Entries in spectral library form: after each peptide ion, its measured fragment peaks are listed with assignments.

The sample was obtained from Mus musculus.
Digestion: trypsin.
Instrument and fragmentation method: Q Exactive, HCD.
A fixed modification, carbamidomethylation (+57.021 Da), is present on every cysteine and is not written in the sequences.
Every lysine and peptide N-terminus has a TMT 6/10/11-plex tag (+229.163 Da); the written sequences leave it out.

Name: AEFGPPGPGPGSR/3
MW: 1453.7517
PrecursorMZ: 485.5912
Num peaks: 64
102.05 9 imm. E
110.07 19
112.09 4 imm. R-17
116.07 10
120.08 32 imm. F
136.08 5
155.08 13 int(GP)
158.09 7 y1-17
171.15 36
175.12 22 y1
199.14 12
200.14 6
228.13 4
230.17 35 cleaved tag
248.18 18
252.13 6 int(GPP)
273.21 7 a1
285.65 10 y6^2+
301.21 13 b1
309.16 6 int(GPPG)
311.16 8
313.19 6
343.25 4
356.19 4
362.69 5 y8^2+
367.71 15
376.28 26
393.23 7
399.20 7 y4-17
402.25 13 a2
411.22 5 y9^2+
416.22 14 y4
419.22 33
430.25 45 b2
432.22 6
434.23 5
456.22 4 y5-17
463.31 16
464.95 4
471.31 6
473.25 14 y5
495.28 6
506.32 9
523.34 5
534.34 10
542.35 6
545.30 13
549.32 10 a3
553.27 5 y6-17
570.30 24 y6
577.32 29 b3
604.37 4
606.34 6 a4
616.33 8 b4-18
627.32 23 y7
629.38 4
634.34 100 b4
658.39 8
724.37 62 y8
755.40 7
764.40 6
772.43 38
833.42 8
871.50 7
Certainty: almost certain, 99%

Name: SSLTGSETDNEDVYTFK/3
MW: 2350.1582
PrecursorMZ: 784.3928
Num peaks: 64
102.06 13 imm. E
110.07 13
120.08 19 imm. F
136.08 37 imm. Y
175.12 7
181.10 7
187.11 6
199.07 10 int(SE-18)
217.08 10 int(SE)
230.08 7 int(DN)
230.17 100 cleaved tag
244.09 10 int(NE)
245.08 7 int(ED)
248.18 19
317.20 7 b1
331.22 8
359.12 8 int(DNE)
359.21 15
376.28 83 y1
378.21 13
401.27 11
404.23 14 b2
447.31 19
458.38 6
474.24 27
489.32 9 a3
517.32 30 b3
523.34 54 y2
531.26 14
574.30 17
587.34 6
602.30 38
614.32 7
618.36 27 b4
624.39 61 y3
641.38 13
656.36 8
659.92 6
660.34 6
674.36 10
675.39 23 b5
675.81 7
685.36 19
687.38 8
715.38 9
744.41 9 b6-18
762.42 24 b6
773.44 12
787.45 53 y4
863.47 10 a7
873.45 7 b7-18
886.52 7 y5
891.46 35 b7
920.47 11
992.51 14 b8
1001.55 8 y6
1033.24 7
1034.07 6
1107.53 19 b9
1232.65 17
1465.65 15 b12
1831.66 7
1833.61 7
1839.26 7
Certainty: almost certain, 99%

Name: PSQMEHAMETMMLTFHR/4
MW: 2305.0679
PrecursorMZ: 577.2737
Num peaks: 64
102.06 7 imm. E
104.05 62 imm. M
110.07 85 imm. H
120.08 23 imm. F
136.08 4
155.09 4
156.59 4 y2^2+
158.09 5 y1-17
175.09 6 int(AM-28)
175.12 46 y1
203.08 4 int(AM)
209.10 7 int(HA)
213.09 3
217.14 6
221.13 6
230.13 3 y3^2+
230.17 16 cleaved tag
248.18 6
252.15 9
261.09 3 int(ME)
265.68 4
277.14 3
280.65 4 y4^2+
285.13 7 int(FH)
295.15 13 y2-17
312.18 16 y2
344.13 4 int(MET-18)
362.14 4 int(MET)
376.27 11
386.18 4 int(TFH)
433.30 4
442.22 4 y3-17
456.23 19
459.25 25 y3
461.23 4 b6-18^2+
469.73 4
470.23 100 b6^2+
491.75 9
496.74 4 b7-18^2+
505.25 5
505.75 92 b7^2+
530.35 13
542.31 11 b3
543.27 4 y4-17
557.27 5
560.29 54 y4
571.27 27 b8^2+
621.79 8
635.79 51 b9^2+
655.37 4 y5-18
664.30 8
668.30 4
672.32 3
673.38 30 y5
676.81 4
677.31 64 b10-18^2+
686.31 23 b10^2+
687.39 9
774.40 6 a5
800.47 3
802.39 43 b5
804.42 18 y6
939.45 10 b6
1010.49 6 b7
Certainty: almost certain, 99%

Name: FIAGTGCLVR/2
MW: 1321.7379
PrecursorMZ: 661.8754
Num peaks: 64
112.09 7 imm. R-17
115.09 3
116.07 6
120.08 4 imm. F
133.04 19 imm. C(cam)
136.08 6
142.10 6
158.09 11 y1-17
173.15 5
175.12 77 y1
175.16 6
185.16 5 int(LV-28)
186.15 6
188.16 8
213.16 3 int(LV)
218.06 4 int(GC)
230.17 100 cleaved tag
246.13 3 int(CL-28)
248.18 5
257.16 10 y2-17
274.12 3 int(CL)
274.19 6 y2
331.14 5 int(GCL)
338.18 4
349.24 32 a1
351.21 5
360.22 3
370.24 6 y3-17
377.24 61 b1
379.72 7
387.27 4 y3
388.24 11
414.23 7
462.33 9 a2
490.32 27 b2
542.24 5
560.25 3
561.36 18 b3
604.32 6 y5
616.37 5
618.38 12 b4
639.86 5
691.43 3 a5
705.37 4 y6
719.43 13 b5
745.36 5 y7-17
762.39 16 y7
776.45 21 b6
816.40 3 y8-17
833.43 35 y8
845.47 15
908.48 17 a7
936.48 35 b7
946.51 35 y9
958.55 3
1021.57 5 a8
1049.56 12 b8
1093.58 20
1148.60 7
1150.60 4
1164.62 19
1165.62 45
1167.63 32
1168.62 33
Certainty: almost certain, 99%

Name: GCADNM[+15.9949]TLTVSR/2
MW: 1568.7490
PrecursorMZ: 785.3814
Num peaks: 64
110.07 3
112.09 3 imm. R-17
136.06 15
138.05 5
158.09 4 y1-17
175.12 17 y1
204.09 2
204.16 2
204.23 2
230.17 14 cleaved tag
245.12 8 y2-17
262.15 3 y2
287.19 5 b1
337.43 3
337.58 2
361.22 3 y3
415.68 3
419.23 5 a2
437.08 5
438.09 7
445.24 2 y4-17
447.22 5 b2
458.16 3
459.36 2
459.59 3
466.21 2
490.26 3 a3
518.26 3 b3
575.35 9 y5
633.28 17 b4
659.56 3
659.96 3
661.19 2
676.40 3 y6
684.37 6
702.31 3
717.86 6
719.33 9 a5
731.36 7
741.35 4
742.35 4
744.38 8
744.87 3
747.33 7 b5
753.38 100 p-64^2+
777.87 4
830.36 5 b6-64
873.48 16 y8-64
913.40 3
931.41 7 b7-64
1030.87 3
1031.64 2
1033.28 3
1034.08 3
1044.50 3 b8-64
1127.53 2
1145.55 3 b9-64
1219.57 3 y11-64
1276.59 5
1331.62 3
1347.63 7
1348.63 10
1350.64 10
1351.64 11
Certainty: almost certain, 99%

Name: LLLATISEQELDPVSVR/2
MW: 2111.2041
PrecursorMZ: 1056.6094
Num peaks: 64
110.07 9
120.08 5
133.04 3
136.08 3
138.05 3
158.09 3 y1-17
159.09 2
169.13 4 int(PV-28)
173.15 3
175.12 15 y1
176.16 2
187.11 3 int(VS)
188.16 2
197.13 3 int(PV)
204.09 2
210.03 4
217.13 3
230.17 43 cleaved tag
248.18 6
266.15 2 int(PVS-18)
268.17 3
274.19 2 y2
284.16 3 int(PVS)
289.10 5
315.26 14 a1
317.13 2
343.25 29 b1
344.19 4 y3-17
361.22 2 y3
376.28 10
402.18 2
428.34 5 a2
456.34 31 b2
489.36 2
523.34 3
539.33 3 y5-18
540.31 6 y5-17
541.43 3 a3
557.34 100 y5
569.42 21 b3
640.46 15 b4
651.40 4
697.48 2
723.49 5 b5-18
741.51 12 b5
750.47 2
836.58 6 b6-18
854.59 4 b6
869.60 3
941.62 4 b7
970.55 2
1034.20 2
1042.55 3 y9
1052.65 2 b8-18
1198.72 2 b9
1258.62 6 y11
1371.71 2 y12
1472.76 5 y13
1543.80 6 y14
1555.88 6 b12
1656.88 5 y15
1769.96 4 y16
1955.09 3
1957.10 3
Certainty: almost certain, 99%